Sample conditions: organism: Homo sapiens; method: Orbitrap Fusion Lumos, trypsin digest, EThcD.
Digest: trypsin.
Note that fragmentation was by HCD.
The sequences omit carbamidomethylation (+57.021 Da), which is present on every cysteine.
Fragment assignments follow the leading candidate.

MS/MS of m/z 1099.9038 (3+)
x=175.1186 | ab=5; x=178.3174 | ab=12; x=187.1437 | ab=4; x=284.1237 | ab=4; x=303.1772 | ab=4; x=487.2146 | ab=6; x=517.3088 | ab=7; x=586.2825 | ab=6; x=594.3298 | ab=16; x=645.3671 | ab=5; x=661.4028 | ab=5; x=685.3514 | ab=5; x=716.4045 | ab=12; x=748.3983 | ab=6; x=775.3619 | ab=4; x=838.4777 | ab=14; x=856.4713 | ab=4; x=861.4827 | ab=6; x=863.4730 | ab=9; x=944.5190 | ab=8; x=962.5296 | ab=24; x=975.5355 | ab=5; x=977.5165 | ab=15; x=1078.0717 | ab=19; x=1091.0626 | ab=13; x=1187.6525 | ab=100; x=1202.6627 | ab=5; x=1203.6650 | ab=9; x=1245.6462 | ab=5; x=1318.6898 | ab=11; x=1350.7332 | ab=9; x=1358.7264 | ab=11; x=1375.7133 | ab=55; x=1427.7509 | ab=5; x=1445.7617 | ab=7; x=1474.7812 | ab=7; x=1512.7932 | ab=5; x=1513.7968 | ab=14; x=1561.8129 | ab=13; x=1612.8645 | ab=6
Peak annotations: 175.1186: y1 +R; 303.1772: y2 +Q; 517.3088: y4 +TL; 645.3671: y5 +Q; 716.4045: y6 +A; 863.4730: y7 +F; 977.5165: y8 +N; 1187.6525: y10 +PL; 594.3298: y10²⁺; 1318.6898: y11 +M; 1375.7133: y12 +G; 1474.7812: y13 +V; 1561.8129: y14 +S; 661.4028: b6; 861.4827: b8 +EA; 962.5296: b9 +T; 1245.6462: b12 +PEG; 1358.7264: b13 +L; 1445.7617: b14 +S; 944.5190: b9-H2O; 1427.7509: b14-H2O; 187.1437: a2; 284.1237: int(PEG)
Assignment: TLPLHVEATPEGLSYQSVGMPLNFAQTLQR
Confidence: almost certain, 99%
Chemical formula: C147H233N39O45S; Precursor mass error: +1.0 ppm; Bonds covered: 18 of 29; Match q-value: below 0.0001; Residues whose order the peaks leave open: T1-V6, E7-A8, P10-G12, Y15-Q16, P21-L22, T27-L28